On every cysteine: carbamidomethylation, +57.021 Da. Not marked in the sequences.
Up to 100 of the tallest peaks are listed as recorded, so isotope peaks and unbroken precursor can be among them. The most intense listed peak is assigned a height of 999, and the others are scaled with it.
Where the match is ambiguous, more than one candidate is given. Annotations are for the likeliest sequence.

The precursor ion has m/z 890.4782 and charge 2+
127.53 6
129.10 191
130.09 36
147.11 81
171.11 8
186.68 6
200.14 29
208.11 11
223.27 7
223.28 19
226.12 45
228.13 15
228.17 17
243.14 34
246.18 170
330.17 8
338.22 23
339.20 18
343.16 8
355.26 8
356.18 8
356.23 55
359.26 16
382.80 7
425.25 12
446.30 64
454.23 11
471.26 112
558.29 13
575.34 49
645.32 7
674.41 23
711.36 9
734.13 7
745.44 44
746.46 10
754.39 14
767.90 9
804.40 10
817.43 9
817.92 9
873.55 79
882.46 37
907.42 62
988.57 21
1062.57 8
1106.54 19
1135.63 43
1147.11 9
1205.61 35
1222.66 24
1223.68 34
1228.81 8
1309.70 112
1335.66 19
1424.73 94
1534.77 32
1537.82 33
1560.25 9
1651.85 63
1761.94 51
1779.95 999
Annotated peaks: 147.11 (y1); 246.18 (y2); 359.26 (y3); 446.30 (y4); 575.34 (y5); 674.41 (y6); 745.44 (y7); 873.55 (y8); 988.57 (y9); 1135.63 (y10); 1222.66 (y11); 1309.70 (y12); 1424.73 (y13); 1537.82 (y14); 1651.85 (y15); 243.14 (b2); 356.23 (b3); 471.26 (b4); 558.29 (b5); 645.32 (b6); 907.42 (b8); 1106.54 (b10); 1205.61 (b11); 711.36 (b13^2+); 1534.77 (b14); 767.90 (b14^2+); 817.43 (b15^2+); 129.10 (y1-H2O); 130.09 (y1-NH3); 228.17 (y2-H2O); 817.92 (y15-NH3^2+); 226.12 (b2-NH3); 338.22 (b3-H2O); 339.20 (b3-NH3); 454.23 (b4-NH3); 1779.95 (prec); 171.11 (internal-AV); 200.14 (internal-KA); 228.13 (internal-NI); 330.17 (internal-ESI); 343.16 (internal-NID)
Leading candidate: KNIDSSFDKAVESIVK [99%]
Modifications: none
Formula: C78H130N20O27
Share of listed intensity explained: 90%
Cleavages seen: 15 of 15
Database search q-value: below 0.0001
From protein: Uncharacterized protein (NVIE_018270, A0A060HSE2)
Location: 98-113
Species: Nitrososphaera viennensis
Observed mass: 1778.942 Da
Stretches of unproven order: none

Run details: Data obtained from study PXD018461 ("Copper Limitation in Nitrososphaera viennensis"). The material is from Nitrososphaera viennensis EN76. Experimental condition: strain: EN76; material: cells; treatment: copper limitation (TETA chelator); time: 13 days; extract: TRIzol protein extract. The sample was digested using trypsin. The experiment used Q Exactive Plus as its mass spectrometer. The peak lists were processed by MaxQuant, which moves fragments of known charge to their 1+ m/z.